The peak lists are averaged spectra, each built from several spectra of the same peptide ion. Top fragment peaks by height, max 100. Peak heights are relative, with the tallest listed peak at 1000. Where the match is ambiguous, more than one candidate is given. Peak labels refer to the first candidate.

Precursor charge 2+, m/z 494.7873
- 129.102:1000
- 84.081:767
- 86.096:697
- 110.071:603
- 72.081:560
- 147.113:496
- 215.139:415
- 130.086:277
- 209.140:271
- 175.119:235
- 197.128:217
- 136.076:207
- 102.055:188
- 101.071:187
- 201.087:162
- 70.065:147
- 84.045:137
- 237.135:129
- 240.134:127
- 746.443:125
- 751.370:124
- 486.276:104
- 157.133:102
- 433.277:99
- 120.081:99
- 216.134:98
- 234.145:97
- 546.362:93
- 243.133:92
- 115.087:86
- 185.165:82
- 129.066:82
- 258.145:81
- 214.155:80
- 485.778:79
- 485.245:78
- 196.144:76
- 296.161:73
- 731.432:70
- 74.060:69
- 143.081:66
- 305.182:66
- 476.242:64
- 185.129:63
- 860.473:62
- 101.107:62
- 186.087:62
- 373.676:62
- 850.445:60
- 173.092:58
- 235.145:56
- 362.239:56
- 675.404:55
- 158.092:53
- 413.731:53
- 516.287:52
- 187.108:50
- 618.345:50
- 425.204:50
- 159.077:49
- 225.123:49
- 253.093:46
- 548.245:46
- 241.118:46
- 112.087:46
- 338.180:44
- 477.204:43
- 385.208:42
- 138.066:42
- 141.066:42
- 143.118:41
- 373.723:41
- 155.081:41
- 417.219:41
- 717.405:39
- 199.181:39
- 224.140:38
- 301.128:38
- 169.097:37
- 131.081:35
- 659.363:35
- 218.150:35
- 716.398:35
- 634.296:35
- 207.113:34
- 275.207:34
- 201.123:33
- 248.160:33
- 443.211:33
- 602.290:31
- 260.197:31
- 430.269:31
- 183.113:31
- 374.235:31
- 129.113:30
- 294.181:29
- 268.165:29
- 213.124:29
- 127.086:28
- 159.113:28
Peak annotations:
84.045,E-H2O immonium
84.081,K-NH3 immonium
86.096,L/I immonium
101.107,K immonium
102.055,a1
129.102,y1-H2O
130.086,y1-NH3
147.113,y1
215.139,a2
225.123,b2-H2O
243.133,b2
275.207,y2
296.161,b3-H2O
362.239,y3
373.723,y7(2+)
385.208,int AEIA
425.204,b4-H2O
430.269,y8(2+)
433.277,y4
443.211,b4
485.778,prec-H2O(2+)
486.276,prec-NH3(2+)
546.362,y5
675.404,y6
746.443,y7
Candidates, best first:
  EIAEIASKK (99%)
Modifications: none
Chemical formula: C43H77N11O15
Bond coverage: 8 of 8
Protein match: Uncharacterized protein YbjX (ybjX, P75829)
Protein positions: 298-306
Residues whose order the peaks leave open: none

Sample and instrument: The sample originates from Escherichia coli. Dissociation method: HCD.